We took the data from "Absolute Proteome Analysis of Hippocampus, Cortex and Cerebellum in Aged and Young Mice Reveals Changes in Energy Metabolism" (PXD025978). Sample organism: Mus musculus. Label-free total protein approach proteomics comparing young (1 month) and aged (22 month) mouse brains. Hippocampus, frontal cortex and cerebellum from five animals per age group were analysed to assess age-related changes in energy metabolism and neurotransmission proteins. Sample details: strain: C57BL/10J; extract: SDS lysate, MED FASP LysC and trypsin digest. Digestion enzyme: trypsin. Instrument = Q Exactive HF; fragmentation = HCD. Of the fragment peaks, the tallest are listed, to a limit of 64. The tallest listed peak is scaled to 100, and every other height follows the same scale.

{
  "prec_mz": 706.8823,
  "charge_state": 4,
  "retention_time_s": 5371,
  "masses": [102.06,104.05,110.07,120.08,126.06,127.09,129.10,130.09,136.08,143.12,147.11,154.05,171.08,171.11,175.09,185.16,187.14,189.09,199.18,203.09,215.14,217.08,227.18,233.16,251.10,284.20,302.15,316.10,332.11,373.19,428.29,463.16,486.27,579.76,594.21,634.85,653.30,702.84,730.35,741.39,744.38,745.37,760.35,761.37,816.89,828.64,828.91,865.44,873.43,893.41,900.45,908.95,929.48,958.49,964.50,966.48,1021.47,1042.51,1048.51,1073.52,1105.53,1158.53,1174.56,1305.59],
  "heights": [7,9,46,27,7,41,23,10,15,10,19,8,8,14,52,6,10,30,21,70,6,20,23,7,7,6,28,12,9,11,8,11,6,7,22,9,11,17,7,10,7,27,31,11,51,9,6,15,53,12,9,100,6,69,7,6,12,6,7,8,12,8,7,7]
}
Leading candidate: LIIVEGCQRQGAIVAVTGDGVN[Deamidated]DSPALK
Assignment confidence: moderate
Measured neutral mass: 2823.500 Da
Fragment matches:
* 102.06 = imm E
* 129.10 = y1-H2O
* 130.09 = y1-NH3
* 147.11 = y1
* 199.18 = a2
* 227.18 = b2
* 373.19 = y7++
* 428.29 = y4
* 634.85 = b12++
* 745.37 = y7
* 1073.52 = y11
* 1174.56 = y12